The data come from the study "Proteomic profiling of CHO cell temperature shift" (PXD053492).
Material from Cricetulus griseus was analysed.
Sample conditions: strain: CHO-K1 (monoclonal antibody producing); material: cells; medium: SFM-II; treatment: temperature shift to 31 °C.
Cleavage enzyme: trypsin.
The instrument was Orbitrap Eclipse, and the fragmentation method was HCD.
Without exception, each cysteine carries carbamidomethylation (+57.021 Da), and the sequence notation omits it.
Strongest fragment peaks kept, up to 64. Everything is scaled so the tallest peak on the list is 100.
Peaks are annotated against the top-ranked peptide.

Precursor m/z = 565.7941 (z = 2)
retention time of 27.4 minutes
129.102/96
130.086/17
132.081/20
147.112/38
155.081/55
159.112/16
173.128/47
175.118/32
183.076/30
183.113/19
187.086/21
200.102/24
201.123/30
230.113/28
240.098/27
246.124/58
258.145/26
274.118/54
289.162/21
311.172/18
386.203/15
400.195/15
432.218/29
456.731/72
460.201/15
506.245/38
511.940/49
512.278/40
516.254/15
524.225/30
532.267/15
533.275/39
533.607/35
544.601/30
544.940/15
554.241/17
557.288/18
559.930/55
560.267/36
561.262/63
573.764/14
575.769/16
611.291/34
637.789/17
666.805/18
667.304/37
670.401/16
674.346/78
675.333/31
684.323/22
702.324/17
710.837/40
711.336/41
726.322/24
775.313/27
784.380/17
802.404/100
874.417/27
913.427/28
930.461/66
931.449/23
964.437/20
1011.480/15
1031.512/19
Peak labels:
- 173.128: a2+
- 175.118: y1+
- 183.113: b2-H2O+
- 201.123: b2+
- 311.172: b3-H2O+
- 432.218: y3+
- 456.731: y7-H2O++
- 516.254: y8++
- 561.262: y4+
- 674.346: y5+
- 802.404: y6+
- 913.427: y7-NH3+
- 930.461: y7+
- 1031.512: y8+
Peptide call: VTQQLEQER
Estimated probability: 0.99
Modifications: none; Elemental formula: C46H79N15O18; Precursor error: +0.8 ppm; Backbone bonds with an ion: 7 of 8; Protein: Charged multivesicular body protein 6 isoform X2 (Chmp6, A0A8C2N1A5); Taxon: Cricetulus griseus; Order not fixed by the main ion series: Q7-E8